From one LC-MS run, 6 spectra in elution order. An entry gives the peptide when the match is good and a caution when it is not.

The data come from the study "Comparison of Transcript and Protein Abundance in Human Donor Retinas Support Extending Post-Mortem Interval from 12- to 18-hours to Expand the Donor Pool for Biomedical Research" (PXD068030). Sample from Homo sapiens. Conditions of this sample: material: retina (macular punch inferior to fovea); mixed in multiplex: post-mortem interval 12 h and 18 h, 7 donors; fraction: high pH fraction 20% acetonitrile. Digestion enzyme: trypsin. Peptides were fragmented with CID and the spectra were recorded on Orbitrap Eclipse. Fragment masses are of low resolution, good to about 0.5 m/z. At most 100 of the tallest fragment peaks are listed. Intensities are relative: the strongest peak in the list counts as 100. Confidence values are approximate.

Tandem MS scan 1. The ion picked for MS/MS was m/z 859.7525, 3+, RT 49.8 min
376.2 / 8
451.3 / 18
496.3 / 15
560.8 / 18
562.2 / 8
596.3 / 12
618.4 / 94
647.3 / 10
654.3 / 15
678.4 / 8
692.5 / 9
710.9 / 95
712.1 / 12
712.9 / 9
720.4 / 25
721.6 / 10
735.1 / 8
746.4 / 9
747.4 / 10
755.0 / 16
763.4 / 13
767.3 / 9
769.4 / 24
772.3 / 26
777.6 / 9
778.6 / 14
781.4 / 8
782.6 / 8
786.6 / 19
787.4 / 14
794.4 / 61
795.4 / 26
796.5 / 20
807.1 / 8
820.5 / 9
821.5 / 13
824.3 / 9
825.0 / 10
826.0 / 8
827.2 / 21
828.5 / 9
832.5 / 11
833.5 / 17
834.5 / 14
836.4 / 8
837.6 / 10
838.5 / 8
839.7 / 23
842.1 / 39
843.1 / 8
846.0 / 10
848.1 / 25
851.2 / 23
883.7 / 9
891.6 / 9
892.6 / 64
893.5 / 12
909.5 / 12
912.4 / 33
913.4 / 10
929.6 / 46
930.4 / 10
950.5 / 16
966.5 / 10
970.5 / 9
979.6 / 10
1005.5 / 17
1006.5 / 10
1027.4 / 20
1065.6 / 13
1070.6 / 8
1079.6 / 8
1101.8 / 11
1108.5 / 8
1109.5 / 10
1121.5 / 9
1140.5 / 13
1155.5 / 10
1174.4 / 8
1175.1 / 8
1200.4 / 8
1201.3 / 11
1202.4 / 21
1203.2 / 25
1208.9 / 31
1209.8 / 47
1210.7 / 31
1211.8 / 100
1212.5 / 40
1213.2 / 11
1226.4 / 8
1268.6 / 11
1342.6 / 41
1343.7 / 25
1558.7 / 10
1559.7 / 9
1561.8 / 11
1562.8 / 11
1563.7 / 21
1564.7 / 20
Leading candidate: (+304.21)-GVSGDRDENSFSLN(+0.98)SSISSSAR
ID confidence: 0.98
Other contenders: n/a
Chemical formula: C98[13C]7H170N30[15N]2O43
Fragment ions:
ion	m/z
y8+	794.4
y9+	909.5
y11+	1109.5
y17++	929.6
y21++	1108.5
b5+	720.4
b7++	496.3
b8++	560.8
b11++	735.1
b12++	778.6
b14++	892.6
b16++	979.6
b18++	1079.6
b21++	1202.4
y10-NH3+	1005.5
b18-H2O++	1070.6
y8+ isotope	795.4
y10-NH3+ isotope	1006.5

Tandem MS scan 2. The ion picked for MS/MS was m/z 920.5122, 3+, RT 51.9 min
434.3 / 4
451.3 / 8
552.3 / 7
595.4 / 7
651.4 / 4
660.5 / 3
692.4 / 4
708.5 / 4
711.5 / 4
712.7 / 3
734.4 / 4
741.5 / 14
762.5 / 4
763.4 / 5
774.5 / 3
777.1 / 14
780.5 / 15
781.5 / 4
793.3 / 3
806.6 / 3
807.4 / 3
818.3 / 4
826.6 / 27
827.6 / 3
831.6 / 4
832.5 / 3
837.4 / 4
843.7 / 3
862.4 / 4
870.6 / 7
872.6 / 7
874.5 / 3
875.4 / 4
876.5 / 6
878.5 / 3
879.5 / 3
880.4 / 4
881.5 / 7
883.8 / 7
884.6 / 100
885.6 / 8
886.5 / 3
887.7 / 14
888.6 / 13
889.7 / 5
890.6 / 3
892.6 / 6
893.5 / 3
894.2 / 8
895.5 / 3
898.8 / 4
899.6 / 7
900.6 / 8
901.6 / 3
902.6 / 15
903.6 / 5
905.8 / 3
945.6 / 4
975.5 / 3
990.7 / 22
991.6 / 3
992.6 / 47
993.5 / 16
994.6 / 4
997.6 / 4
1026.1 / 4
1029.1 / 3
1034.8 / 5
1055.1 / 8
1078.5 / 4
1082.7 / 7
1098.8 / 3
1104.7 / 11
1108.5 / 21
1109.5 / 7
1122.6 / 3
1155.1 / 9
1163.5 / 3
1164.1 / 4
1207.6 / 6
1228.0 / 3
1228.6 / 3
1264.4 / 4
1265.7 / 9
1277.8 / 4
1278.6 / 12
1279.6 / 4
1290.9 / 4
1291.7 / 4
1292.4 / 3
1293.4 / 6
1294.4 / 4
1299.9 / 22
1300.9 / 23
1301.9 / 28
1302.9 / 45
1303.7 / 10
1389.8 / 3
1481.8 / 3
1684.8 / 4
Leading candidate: (+304.21)-EEETSIDVAGK(+304.21)PN(+0.98)EVTK(+304.21)
ID confidence: 0.99
Other contenders: n/a
Chemical formula: C101[13C]21H202N22[15N]6O42
Fragment ions:
ion	m/z
y1+	451.3
y2+	552.3
y3+	651.4
y4+	780.5
y5+	895.5
y6+	992.6
y8+	1481.8
y8++	741.5
y9++	777.1
y10++	826.6
y14++	1034.8
b3+	692.4
b4+	793.3
b5+	880.4
b7+	1108.5
b8+	1207.6
b9+	1278.6
b11++	884.6
b13++	990.7
b14++	1055.1
b15++	1104.7
y4-H2O+	762.5
y4-NH3+	763.4
y5-NH3+	878.5
b5-H2O+	862.4
y4+ isotope	781.5
b7+ isotope	1109.5
b9+ isotope	1279.6

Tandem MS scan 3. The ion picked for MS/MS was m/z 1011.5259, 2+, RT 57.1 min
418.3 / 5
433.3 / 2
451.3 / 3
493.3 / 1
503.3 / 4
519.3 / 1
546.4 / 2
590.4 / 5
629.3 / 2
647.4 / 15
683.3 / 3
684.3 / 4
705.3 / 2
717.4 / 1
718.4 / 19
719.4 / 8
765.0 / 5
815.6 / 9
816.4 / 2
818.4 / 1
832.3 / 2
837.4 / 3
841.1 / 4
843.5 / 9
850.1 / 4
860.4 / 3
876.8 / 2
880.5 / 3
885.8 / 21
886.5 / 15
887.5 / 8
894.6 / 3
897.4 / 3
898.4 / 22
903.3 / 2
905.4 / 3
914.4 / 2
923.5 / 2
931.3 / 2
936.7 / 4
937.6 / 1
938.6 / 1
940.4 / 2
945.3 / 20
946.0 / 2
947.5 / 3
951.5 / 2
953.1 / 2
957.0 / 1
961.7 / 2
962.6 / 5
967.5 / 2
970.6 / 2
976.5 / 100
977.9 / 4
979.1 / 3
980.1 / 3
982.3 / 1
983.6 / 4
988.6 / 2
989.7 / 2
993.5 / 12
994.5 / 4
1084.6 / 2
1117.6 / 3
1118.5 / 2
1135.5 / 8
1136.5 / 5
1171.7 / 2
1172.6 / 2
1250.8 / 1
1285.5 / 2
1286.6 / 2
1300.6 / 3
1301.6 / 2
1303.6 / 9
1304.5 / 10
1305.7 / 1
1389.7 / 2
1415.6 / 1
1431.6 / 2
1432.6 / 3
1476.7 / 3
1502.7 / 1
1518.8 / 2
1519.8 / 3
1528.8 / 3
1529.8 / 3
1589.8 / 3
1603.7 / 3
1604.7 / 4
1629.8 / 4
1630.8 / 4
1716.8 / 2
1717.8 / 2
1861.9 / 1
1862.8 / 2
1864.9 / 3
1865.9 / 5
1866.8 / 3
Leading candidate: (+304.21)-QISNLQQ(+0.98)SISDAEQR
ID confidence: 0.75
Other contenders: (+304.21)-QISNLQ(+0.98)QSISDAEQR (prob. 0.10)
Positional isomers that this scan does not fully resolve.
Fragment ions, taking the likeliest candidate:
ion	m/z
y4+	503.3
y8+	905.4
y13+	1476.7
y14+	1589.8
b5+	860.4
b6+	988.6
b7+	1117.6
b11+	1519.8
b5-NH3+	843.5
b9-NH3+	1300.6
b6+ isotope	989.7
b7+ isotope	1118.5
b9-NH3+ isotope	1301.6

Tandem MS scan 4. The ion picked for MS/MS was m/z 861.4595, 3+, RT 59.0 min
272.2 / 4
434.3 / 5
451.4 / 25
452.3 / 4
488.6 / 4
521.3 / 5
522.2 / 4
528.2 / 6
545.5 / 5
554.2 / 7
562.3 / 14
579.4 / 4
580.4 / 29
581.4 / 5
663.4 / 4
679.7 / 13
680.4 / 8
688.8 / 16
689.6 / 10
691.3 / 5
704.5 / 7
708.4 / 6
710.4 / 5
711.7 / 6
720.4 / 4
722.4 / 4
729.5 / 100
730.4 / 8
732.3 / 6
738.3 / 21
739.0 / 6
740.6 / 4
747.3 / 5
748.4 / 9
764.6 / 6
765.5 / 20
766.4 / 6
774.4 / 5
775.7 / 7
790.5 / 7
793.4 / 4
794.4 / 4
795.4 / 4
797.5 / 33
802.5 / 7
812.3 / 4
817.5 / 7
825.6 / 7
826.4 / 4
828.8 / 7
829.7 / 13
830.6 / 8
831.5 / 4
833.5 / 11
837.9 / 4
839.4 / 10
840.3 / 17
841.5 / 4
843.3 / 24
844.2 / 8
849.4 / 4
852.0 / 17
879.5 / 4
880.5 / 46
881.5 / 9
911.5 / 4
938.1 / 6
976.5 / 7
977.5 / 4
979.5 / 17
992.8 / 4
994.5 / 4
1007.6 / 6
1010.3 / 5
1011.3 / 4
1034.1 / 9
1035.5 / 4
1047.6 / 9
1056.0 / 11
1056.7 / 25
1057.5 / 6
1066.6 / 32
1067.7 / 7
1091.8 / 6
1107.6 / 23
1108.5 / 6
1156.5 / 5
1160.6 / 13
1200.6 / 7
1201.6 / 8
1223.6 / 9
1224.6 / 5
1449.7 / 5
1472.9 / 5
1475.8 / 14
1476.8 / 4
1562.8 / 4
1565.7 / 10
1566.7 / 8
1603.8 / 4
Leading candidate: (+304.21)-EQPPGYAIDTVQVN(+0.98)GQEK(+304.21)
ID confidence: 0.99
Other contenders: n/a
Chemical formula: C101[13C]14H182N24[15N]4O38
Fragment ions:
ion	m/z
y1+	451.4
y2+	580.4
y3+	708.4
y4+	765.5
y5+	880.5
y6+	979.5
y7+	1107.6
b2+	562.3
b6+	976.5
b7+	1047.6
b8+	1160.6
b10++	688.8
b11+	1475.8
b12+	1603.8
b12++	802.5
b13++	852.0
b15++	938.1
b17++	1066.6
y4-NH3+	748.4
b11-H2O++	729.5
b11++ or b4-H2O+	738.3
y1+ isotope	452.3
y2+ isotope	581.4
y4+ isotope	766.4
y5+ isotope	881.5
b6+ isotope	977.5
y7+ isotope	1108.5
b11+ isotope	1476.8

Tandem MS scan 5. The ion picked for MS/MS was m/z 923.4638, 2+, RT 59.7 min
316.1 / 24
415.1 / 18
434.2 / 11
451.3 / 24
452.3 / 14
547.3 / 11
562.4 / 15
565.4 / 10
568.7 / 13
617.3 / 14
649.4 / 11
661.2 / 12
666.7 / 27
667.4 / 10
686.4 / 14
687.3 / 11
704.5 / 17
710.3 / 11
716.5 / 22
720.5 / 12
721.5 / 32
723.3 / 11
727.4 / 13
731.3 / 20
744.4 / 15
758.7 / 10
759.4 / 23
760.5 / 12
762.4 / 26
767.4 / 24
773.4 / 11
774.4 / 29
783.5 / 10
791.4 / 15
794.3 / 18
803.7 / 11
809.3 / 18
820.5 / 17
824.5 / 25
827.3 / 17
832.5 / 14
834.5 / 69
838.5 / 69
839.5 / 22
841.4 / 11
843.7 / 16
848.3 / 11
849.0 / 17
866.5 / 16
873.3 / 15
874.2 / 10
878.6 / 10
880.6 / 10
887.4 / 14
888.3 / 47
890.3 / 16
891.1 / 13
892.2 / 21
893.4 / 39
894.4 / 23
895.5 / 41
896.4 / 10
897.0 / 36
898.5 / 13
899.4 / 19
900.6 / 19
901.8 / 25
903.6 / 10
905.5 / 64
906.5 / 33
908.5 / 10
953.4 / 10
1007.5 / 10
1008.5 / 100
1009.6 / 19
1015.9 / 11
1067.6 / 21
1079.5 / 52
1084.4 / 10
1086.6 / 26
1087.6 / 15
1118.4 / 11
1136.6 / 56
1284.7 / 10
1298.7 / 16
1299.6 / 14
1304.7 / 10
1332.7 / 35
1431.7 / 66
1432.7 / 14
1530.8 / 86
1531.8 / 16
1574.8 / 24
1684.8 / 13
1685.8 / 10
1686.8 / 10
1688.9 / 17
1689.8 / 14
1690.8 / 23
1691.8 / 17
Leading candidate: (+304.21)-QESIMDAGPVVVHC(+57.02)
ID confidence: 0.98
Other contenders: n/a
Chemical formula: C72[13C]7H129N19[15N]2O25S2
Fragment ions:
ion	m/z
y2+	316.1
y3+	415.1
y6+	710.3
y7+	767.4
y8+	838.5
y9+	953.4
y10+	1084.4
y12+	1284.7
b2+	562.4
b3+	649.4
b4+	762.4
b5+	893.4
b6+	1008.5
b7+	1079.5
b8+	1136.6
b10+	1332.7
b11+	1431.7
b12+	1530.8
b13++	834.5
b4-H2O+	744.4
y8+ isotope	839.5
b5+ isotope	894.4
b6+ isotope	1009.6
b11+ isotope	1432.7
b12+ isotope	1531.8

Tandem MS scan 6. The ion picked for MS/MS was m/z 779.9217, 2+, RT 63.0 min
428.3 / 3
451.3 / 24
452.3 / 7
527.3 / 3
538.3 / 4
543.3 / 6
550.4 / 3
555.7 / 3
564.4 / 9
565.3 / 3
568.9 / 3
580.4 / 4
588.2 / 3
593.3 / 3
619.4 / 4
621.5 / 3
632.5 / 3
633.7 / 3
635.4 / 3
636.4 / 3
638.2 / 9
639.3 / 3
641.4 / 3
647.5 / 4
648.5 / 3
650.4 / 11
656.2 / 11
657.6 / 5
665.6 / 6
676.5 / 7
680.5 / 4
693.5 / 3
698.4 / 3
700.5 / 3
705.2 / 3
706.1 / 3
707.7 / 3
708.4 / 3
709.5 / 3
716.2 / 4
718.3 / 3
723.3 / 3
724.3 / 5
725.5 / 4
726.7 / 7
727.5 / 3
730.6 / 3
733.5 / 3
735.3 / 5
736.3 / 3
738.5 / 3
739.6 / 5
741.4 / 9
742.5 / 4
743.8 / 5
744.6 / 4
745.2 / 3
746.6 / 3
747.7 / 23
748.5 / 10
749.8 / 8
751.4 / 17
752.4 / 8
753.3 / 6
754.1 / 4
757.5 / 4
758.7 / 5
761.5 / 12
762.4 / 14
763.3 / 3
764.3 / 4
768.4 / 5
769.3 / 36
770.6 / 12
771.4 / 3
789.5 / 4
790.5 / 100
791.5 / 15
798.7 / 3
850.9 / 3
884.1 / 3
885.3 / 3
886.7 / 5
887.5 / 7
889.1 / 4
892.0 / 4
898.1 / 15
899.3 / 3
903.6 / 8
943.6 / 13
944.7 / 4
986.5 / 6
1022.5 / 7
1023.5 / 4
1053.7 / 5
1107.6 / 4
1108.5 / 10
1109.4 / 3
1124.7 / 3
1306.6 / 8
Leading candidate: EYYEALPELK(+304.21)
ID confidence: 0.99
Other contenders: n/a
Chemical formula: C67[13C]7H112N12[15N]2O22
Fragment ions:
ion	m/z
y1+	451.3
y2+	564.4
y3+	693.5
y4+	790.5
y5+	903.6
b5+	656.2
b6+	769.3
b9+	1108.5
b5-H2O+	638.2
b6-H2O+	751.4
y2+ isotope	565.3
b5-H2O+ isotope	639.3
b6-H2O+ isotope	752.4
y4+ isotope	791.5
b9+ isotope	1109.4